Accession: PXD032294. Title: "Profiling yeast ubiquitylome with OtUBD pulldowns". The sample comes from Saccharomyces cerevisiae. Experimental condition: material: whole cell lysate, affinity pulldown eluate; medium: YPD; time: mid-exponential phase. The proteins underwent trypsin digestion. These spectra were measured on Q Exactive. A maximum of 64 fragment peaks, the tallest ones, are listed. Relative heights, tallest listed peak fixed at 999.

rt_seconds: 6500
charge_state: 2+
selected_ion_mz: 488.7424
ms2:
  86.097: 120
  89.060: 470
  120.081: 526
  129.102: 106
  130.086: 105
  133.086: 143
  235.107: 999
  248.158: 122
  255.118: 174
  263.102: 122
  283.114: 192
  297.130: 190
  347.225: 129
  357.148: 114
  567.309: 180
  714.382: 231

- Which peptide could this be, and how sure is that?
  1) DFFGYVTK (firm, 99%)

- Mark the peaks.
  immonium F = 120.081 | y1-H2O = 129.102 | y1-NH3 = 130.086 | a2 = 235.107 | y2 = 248.158 | b2 = 263.102 | y3 = 347.225 | y5 = 567.309 | y6 = 714.382